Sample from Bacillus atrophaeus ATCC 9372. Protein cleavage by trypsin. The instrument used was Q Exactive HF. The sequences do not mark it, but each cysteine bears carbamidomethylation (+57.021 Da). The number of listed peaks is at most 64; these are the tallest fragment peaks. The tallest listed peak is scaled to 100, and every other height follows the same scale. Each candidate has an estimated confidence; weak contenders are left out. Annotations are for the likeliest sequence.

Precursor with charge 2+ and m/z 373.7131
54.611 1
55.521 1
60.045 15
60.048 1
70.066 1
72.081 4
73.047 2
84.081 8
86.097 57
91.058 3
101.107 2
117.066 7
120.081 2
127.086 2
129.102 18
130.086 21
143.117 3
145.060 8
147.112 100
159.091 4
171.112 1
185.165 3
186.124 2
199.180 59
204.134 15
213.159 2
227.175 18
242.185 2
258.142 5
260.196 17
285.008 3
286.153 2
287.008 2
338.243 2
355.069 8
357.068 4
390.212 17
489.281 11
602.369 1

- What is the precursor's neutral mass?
  745.412 Da, from (m/z − 1.00728) × 2.

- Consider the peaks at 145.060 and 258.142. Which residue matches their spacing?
  They sit 113.082 apart, and that matches leucine or isoleucine (L/I) (residue mass 113.084).

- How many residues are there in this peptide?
  7 residues.

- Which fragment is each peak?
  147.112 (y1), 204.134 (y2), 390.212 (y3), 489.281 (y4), 602.369 (y5), 145.060 (b2), 258.142 (b3), 129.102 (y1-H2O), 130.086 (y1-NH3), 186.124 (y2-H2O), 60.045 (a1), 117.066 (a2), 143.117 (internal GL-CO), 171.112 (internal GL), 185.165 (internal LV-CO), 213.159 (internal LV), 286.153 (internal VW), 72.081 (imm V), 84.081 (imm K-NH3), 86.097 (imm L/I), 101.107 (imm K), 159.091 (imm W)

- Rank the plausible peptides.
  SGLVWGK
Estimated probability: 99%

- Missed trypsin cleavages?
  No missed cleavages.

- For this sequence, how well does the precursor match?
  Error -0.8 ppm vs. calculated m/z 373.7134.